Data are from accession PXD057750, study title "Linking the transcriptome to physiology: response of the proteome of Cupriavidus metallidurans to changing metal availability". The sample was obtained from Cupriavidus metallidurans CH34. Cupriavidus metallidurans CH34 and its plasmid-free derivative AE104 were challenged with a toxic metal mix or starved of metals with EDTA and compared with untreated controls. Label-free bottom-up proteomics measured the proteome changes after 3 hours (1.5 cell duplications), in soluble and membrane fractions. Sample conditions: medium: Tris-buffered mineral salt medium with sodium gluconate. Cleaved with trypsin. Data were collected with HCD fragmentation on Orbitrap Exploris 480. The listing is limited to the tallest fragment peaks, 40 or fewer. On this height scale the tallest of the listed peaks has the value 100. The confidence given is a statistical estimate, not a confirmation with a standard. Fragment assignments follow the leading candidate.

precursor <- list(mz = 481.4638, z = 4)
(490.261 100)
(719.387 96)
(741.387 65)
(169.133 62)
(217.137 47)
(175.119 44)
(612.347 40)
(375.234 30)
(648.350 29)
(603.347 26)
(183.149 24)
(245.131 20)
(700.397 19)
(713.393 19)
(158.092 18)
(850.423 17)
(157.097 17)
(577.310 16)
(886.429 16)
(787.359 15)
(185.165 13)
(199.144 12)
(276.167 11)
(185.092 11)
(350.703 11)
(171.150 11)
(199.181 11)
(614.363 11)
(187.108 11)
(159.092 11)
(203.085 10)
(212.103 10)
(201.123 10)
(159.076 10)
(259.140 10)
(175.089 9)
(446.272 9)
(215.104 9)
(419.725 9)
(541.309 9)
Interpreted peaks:
- 175.119: y1
- 276.167: y2
- 158.092: y1-17
- 259.140: y2-17
Sequence: GGDVM(ox)HDEFEYLTHTR
Reliability: about even
Alternatives: none in contention
Measured neutral mass: 1921.826 Da
Likely interfering peptide: AGLRVDEPIDVTR (3+, m/z 480.93): y3 375.234, y4 490.261, y5 603.347, b6 612.347, y6 700.397, b7 741.387